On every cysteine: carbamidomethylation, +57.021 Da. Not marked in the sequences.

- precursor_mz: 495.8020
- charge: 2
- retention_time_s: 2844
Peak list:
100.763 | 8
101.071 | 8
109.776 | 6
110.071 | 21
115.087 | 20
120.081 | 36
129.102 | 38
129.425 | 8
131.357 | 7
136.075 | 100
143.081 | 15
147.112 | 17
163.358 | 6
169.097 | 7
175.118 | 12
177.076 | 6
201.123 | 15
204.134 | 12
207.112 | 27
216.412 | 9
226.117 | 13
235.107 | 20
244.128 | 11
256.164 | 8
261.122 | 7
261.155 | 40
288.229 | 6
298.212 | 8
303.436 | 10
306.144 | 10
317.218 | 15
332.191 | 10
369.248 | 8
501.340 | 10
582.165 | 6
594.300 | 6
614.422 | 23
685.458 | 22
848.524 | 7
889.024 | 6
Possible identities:
1. AAYALALLGK, 99%
Molecular formula: C47H79N11O12
Monoisotopic mass: 989.5910 Da
Precursor mass error: -1.5 ppm
Explained intensity: 58%
Backbone bonds with an ion: 7 of 9
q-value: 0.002
Species: Bos taurus
Specificity: one end was not made by the enzyme
Order not fixed by the main ion series: A6-L7
Fragment annotation: 136.075 immonium Y; 129.102 y1-H2O; 207.112 int(AY-CO); 614.422 y6; 685.458 y7; 235.107 int(AY); 115.087 a2; 147.112 y1; 317.218 y3; 143.081 b2; 204.134 y2; 501.340 y5; 306.144 b3; 298.212 int(LAL); 256.164 int(ALA); 369.248 int(ALAL); 848.524 y8

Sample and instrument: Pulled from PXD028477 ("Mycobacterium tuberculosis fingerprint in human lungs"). The study's record names Homo sapiens and Mycobacterium tuberculosis H37Rv. The proteins underwent trypsin digestion. Instrument | Q Exactive HF-X.